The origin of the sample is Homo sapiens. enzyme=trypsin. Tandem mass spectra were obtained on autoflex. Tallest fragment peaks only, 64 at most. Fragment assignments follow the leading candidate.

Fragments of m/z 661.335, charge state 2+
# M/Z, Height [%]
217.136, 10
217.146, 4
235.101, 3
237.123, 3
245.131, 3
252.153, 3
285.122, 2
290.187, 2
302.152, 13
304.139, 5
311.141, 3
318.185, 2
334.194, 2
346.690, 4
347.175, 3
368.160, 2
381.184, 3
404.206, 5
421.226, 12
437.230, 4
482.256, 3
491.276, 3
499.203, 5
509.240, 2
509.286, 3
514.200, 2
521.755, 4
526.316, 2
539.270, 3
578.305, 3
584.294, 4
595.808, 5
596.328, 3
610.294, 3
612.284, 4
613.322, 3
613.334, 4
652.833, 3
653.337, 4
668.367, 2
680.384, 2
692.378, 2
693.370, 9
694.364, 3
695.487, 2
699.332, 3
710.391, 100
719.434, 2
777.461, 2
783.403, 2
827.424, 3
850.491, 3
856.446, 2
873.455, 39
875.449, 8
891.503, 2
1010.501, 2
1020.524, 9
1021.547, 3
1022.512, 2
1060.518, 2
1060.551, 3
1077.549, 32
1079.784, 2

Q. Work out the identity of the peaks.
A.
m/z 526.316: y4
m/z 613.334: y5
m/z 710.391: y6
m/z 873.455: y7
m/z 437.230: y7++
m/z 1020.524: y8
m/z 1077.549: y9
m/z 539.270: y9++
m/z 595.808: y10++
m/z 245.131: b2
m/z 302.152: b3
m/z 612.284: b5
m/z 1010.501: b9
m/z 509.286: y4-NH3
m/z 692.378: y6-H2O
m/z 693.370: y6-NH3
m/z 346.690: y6-H2O++
m/z 1060.518: y9-NH3
m/z 217.136: a2
m/z 652.833: parent-NH3++
m/z 368.160: int. GFY
m/z 653.337: parent-NH3++ isotope

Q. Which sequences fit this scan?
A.
  MLGFYPSITHR | confident, 99%

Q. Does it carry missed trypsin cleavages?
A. It has none.

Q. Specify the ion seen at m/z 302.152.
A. What appears at m/z 302.152 is b3, namely the first 3 residues (MLG), charge 1+.

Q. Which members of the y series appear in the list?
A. y4, y5, y6, y7, y8, y9 and y10.

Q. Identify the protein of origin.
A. NADH-ubiquinone oxidoreductase chain 5 (MT-ND5, P03915), residues 525 to 535.